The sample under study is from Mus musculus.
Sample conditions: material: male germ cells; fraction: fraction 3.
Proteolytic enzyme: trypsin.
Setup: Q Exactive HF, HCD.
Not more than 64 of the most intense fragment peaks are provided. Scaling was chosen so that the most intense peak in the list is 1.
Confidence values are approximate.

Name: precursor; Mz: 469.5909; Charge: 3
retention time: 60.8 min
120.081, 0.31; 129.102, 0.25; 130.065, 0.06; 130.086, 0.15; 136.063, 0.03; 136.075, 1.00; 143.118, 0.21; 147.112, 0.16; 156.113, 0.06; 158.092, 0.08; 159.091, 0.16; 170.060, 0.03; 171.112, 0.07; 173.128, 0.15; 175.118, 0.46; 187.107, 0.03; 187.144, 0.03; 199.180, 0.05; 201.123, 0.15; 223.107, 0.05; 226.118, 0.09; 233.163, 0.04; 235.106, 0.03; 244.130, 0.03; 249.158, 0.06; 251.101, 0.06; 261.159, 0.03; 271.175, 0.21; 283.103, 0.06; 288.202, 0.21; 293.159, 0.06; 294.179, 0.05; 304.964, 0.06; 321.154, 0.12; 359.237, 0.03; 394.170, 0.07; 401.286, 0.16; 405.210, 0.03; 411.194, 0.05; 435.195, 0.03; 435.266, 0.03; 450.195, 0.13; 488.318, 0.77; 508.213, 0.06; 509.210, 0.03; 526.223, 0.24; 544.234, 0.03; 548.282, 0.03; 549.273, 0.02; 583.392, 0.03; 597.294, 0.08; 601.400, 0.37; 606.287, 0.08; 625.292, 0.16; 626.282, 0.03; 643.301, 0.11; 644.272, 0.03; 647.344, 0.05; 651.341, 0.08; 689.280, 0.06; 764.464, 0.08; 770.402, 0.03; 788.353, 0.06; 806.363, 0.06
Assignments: 136.075 immonium Y | 158.092 y1-NH3 | 173.128 int. LS-CO | 175.118 y1 | 201.123 int. LS | 244.130 int. KD | 271.175 y2-NH3 | 283.103 b3-H2O | 288.202 y2 | 401.286 y3 | 411.194 b4-H2O | 488.318 y4 | 526.223 b5-H2O | 544.234 b5 | 583.392 y5-H2O | 601.400 y5 | 625.292 b6-H2O | 626.282 b6-NH3 | 643.301 b6 | 764.464 y6 | 788.353 b7-H2O | 806.363 b7
ID: EGNKDVYLSLLR - 99%
Modifications: none; Chemical formula: C62H103N17O20; Error: -4.0 ppm; Bonds covered: 7 of 11; Precursor neutral mass: 1405.751 Da